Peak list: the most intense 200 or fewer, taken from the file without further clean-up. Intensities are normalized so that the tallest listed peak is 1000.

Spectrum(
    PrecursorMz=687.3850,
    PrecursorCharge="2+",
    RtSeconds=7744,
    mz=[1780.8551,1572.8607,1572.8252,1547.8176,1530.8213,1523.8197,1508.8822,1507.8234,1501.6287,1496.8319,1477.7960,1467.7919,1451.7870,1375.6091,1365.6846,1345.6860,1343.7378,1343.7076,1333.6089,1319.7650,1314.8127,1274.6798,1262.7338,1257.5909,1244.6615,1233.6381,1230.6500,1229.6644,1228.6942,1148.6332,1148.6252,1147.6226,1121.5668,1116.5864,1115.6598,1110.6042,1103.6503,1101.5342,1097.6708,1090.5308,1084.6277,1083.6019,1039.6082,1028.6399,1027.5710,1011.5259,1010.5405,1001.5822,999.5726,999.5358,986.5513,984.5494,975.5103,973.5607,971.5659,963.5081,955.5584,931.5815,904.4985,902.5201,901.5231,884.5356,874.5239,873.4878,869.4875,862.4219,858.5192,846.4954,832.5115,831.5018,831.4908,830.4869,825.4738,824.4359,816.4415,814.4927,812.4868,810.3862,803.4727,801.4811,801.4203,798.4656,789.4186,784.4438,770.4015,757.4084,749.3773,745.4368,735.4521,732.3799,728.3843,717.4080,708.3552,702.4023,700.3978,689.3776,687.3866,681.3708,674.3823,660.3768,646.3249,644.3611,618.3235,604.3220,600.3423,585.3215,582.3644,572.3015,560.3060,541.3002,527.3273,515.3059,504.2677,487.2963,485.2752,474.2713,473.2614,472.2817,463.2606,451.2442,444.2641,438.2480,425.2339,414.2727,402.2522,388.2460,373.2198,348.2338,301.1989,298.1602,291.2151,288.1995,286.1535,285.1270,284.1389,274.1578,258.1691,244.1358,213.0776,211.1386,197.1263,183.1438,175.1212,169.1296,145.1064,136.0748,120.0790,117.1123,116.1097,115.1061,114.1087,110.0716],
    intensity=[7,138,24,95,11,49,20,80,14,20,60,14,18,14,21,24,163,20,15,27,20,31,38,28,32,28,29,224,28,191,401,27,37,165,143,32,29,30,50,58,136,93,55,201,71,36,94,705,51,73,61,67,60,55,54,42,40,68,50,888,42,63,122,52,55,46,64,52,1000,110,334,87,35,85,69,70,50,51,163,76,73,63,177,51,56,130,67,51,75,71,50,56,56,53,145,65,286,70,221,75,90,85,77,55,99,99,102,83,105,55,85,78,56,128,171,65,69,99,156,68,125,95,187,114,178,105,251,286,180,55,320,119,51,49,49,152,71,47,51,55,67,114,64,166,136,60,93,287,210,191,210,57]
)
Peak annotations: 175.1212 = y1 +R; 288.1995 = y2 +I; 504.2677 = y4 +SE; 674.3823 = y6 +GL; 789.4186 = y7 +D; 1001.5822 = y9 +VL; 1116.5864 = y10 +D; 373.2198 = b2 +[iTRAQ4plex]-LD; 472.2817 = b3 +V; 700.3978 = b5 +LD; 757.4084 = b6 +G; 600.3423 = y5-NH3; 984.5494 = y9-NH3; 687.3866 = parent^2+; 114.1087 = reporter; 115.1061 = reporter; 116.1097 = reporter; 117.1123 = reporter
Proposed sequence: [iTRAQ4plex]-LDVLDGLSEIR
ID confidence: firm, 99%
Alternative assignments: n/a
Modifications: an iTRAQ 4-plex tag on the N-terminus
Error: -9.4 ppm
Share of listed intensity explained: 22%
Backbone bonds with an ion: 9 of 10
Protein match: Adenylosuccinate synthetase (purA, B7JBZ1)
Residues: 335-345
Organism: Acidithiobacillus ferrooxidans
Precursor neutral mass: 1372.755 Da

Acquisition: The sample was taken from Acidithiobacillus ferrooxidans ATCC 53993. Recorded for this sample: strain: ATCC 53993; material: cells; itraq mix: control (114), adapted to 100 mM CdSO4 (115), 60 min shock in 75 mM CdSO4 (116). Protease: trypsin. Instrument | TripleTOF 5600.